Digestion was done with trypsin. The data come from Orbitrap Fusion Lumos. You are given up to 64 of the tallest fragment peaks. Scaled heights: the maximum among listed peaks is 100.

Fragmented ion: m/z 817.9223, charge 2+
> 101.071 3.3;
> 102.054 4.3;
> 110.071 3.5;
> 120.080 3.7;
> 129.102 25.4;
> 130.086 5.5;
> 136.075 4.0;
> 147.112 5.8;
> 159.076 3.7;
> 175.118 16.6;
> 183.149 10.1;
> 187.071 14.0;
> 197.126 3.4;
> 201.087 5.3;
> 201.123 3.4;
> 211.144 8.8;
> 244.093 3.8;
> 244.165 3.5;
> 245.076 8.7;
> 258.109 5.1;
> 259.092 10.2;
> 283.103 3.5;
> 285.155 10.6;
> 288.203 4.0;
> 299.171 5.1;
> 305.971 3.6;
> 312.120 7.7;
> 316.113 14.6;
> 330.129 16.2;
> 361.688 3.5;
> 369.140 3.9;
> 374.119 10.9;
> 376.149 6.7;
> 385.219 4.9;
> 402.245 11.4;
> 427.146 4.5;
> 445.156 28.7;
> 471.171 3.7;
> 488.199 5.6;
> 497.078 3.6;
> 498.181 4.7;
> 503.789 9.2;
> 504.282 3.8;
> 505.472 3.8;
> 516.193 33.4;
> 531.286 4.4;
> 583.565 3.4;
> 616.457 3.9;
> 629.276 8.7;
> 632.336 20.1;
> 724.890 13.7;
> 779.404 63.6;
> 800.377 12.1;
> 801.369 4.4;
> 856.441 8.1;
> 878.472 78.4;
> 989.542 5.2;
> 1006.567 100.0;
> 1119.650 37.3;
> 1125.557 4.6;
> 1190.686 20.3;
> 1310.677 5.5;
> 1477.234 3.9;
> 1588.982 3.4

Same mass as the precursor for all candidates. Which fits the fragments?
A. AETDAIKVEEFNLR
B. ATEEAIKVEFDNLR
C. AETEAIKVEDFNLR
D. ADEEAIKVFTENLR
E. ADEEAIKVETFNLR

D. b and y ions matched to peaks: 5 for A, 3 for B, 4 for C, 18 for D and 16 for E.

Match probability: 0.99
Marked peaks:
102.05 imm E
120.08 imm F
159.08 a2+
175.12 y1+
187.07 b2+
201.09 int. EA
244.09 int. EN
245.08 int. DE
259.09 int. EE
288.20 y2+
312.12 int. EEA-H2O
316.11 b3+
330.13 int. EEA
374.12 int. DEE
385.22 y3-NH3+
402.25 y3+
427.15 b4-H2O+
445.16 b4+
488.20 a5+
498.18 b5-H2O+
503.79 y8++
516.19 b5+
531.29 y4+
629.28 b6+
632.34 y5+
724.89 y12++
779.40 y6+
856.44 b8+
878.47 y7+
989.54 y8-NH3+
1006.57 y8+
1119.65 y9+
1190.69 y10+